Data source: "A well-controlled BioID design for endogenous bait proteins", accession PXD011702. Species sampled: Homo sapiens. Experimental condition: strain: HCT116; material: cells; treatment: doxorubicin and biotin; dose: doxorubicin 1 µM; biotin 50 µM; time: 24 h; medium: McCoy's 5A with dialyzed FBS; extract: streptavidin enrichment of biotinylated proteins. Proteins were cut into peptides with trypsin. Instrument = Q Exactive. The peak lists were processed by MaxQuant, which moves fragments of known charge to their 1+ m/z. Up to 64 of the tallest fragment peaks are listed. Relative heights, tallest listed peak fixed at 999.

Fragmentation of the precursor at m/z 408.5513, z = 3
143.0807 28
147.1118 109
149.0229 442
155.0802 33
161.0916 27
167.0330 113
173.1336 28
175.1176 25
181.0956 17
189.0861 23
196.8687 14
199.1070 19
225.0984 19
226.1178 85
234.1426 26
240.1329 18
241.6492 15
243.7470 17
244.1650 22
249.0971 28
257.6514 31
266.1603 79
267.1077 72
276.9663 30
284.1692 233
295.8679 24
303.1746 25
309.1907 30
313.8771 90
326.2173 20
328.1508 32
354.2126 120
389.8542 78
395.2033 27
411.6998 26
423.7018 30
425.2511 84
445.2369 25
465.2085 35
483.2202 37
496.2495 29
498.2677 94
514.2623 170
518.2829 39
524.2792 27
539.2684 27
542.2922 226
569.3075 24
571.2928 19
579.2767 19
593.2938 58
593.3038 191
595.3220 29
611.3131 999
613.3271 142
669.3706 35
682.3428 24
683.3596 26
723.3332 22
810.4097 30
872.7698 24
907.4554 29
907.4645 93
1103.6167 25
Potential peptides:
1. STKPGAAPTEHK (very high, 99%)
Modified residues: none | Formula: C52H86N16O18 | Calculated monoisotopic mass: 1222.6306 Da | Error: +1.2 ppm | Backbone bonds with an ion: 8 of 11 | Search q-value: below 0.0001 | Source protein: Cell cycle and apoptosis regulator protein 2 (CCAR2, Q8N163) | Residues: 789-800
Interpreted peaks: 143.0807 -> int. AA, 147.1118 -> y1, 155.0802 -> int. PG, 161.0916 -> a2, 189.0861 -> b2, 199.1070 -> b4-NH3++, 226.1178 -> int. PGA, 240.1329 -> int. AAP, 249.0971 -> int. EH-H2O, 266.1603 -> y2-H2O, 267.1077 -> int. EH, 284.1692 -> y2, 328.1508 -> int. PTE, 354.2126 -> int. KPGA, 395.2033 -> y3-H2O, 445.2369 -> y9-H2O++, 465.2085 -> int. PTEH, 496.2495 -> y4-H2O, 514.2623 -> y4, 518.2829 -> y10++, 524.2792 -> b6-H2O, 539.2684 -> b11++, 542.2922 -> b6, 593.3038 -> y5-H2O, 595.3220 -> b7-H2O, 611.3131 -> y5, 613.3271 -> b7, 682.3428 -> y6, 810.4097 -> y8, 907.4645 -> y9